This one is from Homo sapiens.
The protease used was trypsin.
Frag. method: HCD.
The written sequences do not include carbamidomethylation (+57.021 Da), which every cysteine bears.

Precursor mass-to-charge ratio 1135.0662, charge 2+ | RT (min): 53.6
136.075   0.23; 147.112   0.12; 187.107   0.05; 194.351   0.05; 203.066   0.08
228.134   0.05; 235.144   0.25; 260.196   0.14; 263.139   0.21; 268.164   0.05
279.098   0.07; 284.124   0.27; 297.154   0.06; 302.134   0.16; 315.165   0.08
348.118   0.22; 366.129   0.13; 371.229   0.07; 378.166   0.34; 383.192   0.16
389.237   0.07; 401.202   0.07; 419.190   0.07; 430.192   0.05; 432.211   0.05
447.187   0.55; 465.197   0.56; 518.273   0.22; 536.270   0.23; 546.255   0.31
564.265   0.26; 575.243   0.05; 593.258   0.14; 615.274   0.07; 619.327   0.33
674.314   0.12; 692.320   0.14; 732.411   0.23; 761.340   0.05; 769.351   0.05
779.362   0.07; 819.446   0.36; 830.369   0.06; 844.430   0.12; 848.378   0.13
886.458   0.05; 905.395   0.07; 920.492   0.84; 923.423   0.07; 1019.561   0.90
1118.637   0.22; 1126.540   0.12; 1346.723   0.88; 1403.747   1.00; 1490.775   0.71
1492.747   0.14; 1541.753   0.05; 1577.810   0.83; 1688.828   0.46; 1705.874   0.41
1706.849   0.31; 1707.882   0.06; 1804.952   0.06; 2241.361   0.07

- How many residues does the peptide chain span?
  21 residues.

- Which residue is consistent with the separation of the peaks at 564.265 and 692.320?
  The peaks are 128.055 apart, matching glutamine (Q) with residue mass 128.059.

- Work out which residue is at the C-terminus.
  Residue: lysine (K).

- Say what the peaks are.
  immonium Y: 136.08
y1: 147.11
int(SV): 187.11
int(DS): 203.07
int(VQ): 228.13
a2: 235.14
y2: 260.20
b2: 263.14
int(YD): 279.10
int(DSV-H2O): 284.12
int(SVQ-H2O): 297.15
int(DSV): 302.13
int(SVQ): 315.17
int(YDS-H2O): 348.12
int(YDS): 366.13
y3-H2O: 371.23
b3: 378.17
y3: 389.24
int(DSVQ): 430.19
b4-H2O: 447.19
b4: 465.20
a5: 536.27
b5-H2O: 546.26
b5: 564.27
y5: 619.33
b6-H2O: 674.31
b6: 692.32
y6: 732.41
b7-H2O: 761.34
b7: 779.36
y7: 819.45
y16-H2O++: 844.43
b8-H2O: 848.38
b9-H2O: 905.40
y8: 920.49
y9: 1019.56
y10: 1118.64
prec-NH3++: 1126.54
y12: 1346.72
y13: 1403.75
y14: 1490.78
y15: 1577.81
y16-NH3: 1688.83
y16: 1705.87
y17: 1804.95

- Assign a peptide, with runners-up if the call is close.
  VYDSVQSSGPMVVTSLTEELK, 0.99

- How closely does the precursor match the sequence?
  A theoretical m/z of 1135.0670 puts the error at -0.7 ppm.

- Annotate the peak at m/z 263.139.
  Peak m/z 263.139 -> b2: the first 2 residues (VY), charge 1+.

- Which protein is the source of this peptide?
  Suppressor of cytokine signaling 6 (SOCS6, O14544), residues 357 to 377.